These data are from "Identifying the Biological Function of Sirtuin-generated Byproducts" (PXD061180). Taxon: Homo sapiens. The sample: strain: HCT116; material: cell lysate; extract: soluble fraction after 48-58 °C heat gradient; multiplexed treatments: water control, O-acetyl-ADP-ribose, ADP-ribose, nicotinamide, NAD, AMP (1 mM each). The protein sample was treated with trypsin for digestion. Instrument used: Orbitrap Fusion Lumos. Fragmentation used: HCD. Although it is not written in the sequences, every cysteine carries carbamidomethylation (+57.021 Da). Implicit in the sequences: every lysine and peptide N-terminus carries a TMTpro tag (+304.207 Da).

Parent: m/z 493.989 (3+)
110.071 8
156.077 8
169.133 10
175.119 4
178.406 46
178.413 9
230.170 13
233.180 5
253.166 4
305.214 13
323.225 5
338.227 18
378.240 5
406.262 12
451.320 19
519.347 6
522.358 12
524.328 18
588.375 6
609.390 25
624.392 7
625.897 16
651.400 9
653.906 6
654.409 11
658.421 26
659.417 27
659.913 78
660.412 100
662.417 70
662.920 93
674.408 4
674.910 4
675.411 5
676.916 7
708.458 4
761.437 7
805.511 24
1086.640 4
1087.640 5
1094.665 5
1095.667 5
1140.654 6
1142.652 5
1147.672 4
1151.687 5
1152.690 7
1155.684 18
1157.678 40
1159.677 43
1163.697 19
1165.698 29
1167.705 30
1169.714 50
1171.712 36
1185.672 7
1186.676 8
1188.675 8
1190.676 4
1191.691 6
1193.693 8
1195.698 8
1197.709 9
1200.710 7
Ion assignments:
253.166  y2-NH3++
305.214  whole tag
338.227  b3++
378.240  b4-NH3++
406.262  b1+
451.320  y1+
519.347  b2+
522.358  y2+
609.390  y3+
658.421  b3-NH3+
708.458  y4+
805.511  y5+
Proposed sequence: TLRPVSAK 90%
Modifications: only the fixed ones | Molecular formula: C54[13C]14H120N14[15N]4O17 | Calculated mass: 1478.9430 Da | Bond coverage: 7 of 7 | Source protein: Tripeptidyl-peptidase 2 (TPP2, P29144) | Protein positions: 796-803 | Observed mass: 1478.945 Da | Peptide ends: one end was not made by the enzyme | Residues whose order the peaks leave open: none